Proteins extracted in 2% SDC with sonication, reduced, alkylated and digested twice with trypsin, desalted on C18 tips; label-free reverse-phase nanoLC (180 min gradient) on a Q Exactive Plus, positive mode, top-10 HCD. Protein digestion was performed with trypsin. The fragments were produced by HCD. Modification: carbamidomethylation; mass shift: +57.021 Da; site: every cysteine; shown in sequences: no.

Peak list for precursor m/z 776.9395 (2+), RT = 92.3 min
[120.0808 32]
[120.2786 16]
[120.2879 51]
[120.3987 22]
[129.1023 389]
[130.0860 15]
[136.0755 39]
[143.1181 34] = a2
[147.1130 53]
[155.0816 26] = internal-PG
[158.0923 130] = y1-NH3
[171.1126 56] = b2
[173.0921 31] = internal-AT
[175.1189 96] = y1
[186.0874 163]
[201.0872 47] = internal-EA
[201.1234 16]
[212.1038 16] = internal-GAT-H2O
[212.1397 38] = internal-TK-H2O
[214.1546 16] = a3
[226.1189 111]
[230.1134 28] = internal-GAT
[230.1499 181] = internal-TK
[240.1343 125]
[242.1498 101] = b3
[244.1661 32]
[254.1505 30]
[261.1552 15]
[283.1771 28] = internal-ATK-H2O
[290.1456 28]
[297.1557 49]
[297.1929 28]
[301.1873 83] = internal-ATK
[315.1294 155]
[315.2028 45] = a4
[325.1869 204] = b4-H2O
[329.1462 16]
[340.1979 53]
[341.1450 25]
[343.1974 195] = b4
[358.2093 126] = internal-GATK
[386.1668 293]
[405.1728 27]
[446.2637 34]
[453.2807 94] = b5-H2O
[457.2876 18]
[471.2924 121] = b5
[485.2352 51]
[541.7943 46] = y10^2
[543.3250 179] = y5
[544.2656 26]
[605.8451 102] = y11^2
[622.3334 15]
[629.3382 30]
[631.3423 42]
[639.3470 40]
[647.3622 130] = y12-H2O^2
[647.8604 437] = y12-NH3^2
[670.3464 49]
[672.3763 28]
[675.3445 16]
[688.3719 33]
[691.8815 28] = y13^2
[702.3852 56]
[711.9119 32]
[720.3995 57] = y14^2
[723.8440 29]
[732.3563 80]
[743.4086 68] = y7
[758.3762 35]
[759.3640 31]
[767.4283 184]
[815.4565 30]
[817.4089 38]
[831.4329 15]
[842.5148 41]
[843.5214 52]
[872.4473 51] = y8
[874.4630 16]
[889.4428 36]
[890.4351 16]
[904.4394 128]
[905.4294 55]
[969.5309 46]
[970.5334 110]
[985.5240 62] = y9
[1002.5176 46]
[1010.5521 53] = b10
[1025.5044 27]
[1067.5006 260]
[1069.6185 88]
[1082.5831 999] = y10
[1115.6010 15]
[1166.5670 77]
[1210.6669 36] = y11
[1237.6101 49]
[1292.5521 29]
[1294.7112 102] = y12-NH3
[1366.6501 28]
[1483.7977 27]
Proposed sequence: IGATKPLEAEPGTIR, probability 99%
Modified residues: none | Chemical formula: C68H117N19O22 | Precursor mass error: +1.5 ppm | Matched intensity: 51% | Bond coverage: 10 of 14 | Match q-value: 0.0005